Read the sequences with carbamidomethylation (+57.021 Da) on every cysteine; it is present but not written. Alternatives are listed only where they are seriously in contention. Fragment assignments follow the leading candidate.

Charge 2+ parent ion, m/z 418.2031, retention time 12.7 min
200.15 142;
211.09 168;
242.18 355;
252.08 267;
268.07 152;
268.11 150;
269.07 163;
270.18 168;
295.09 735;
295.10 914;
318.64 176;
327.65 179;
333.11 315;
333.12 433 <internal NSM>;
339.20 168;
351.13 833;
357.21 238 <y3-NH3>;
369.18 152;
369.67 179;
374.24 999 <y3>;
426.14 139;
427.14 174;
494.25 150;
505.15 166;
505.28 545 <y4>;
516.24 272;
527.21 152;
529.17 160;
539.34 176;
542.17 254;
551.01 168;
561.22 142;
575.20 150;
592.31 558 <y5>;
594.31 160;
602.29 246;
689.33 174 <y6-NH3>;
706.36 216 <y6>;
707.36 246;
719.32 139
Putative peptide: ENSMNIK (almost certain)
Modifications: none
Chemical formula: C33H58N10O13S
Theoretical neutral mass: 834.3906 Da
Share of listed intensity explained: 28%
Protein's organism: Caulobacter vibrioides
Neutral mass: 834.392 Da
Residues whose order the peaks leave open: N5-K7

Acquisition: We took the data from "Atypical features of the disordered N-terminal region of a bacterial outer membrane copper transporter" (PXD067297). Sample: Caulobacter vibrioides NA1000. Conditions of this sample: strain: NA1000; medium: PYE. Digestion enzyme: trypsin. Spectrometer: timsTOF Pro.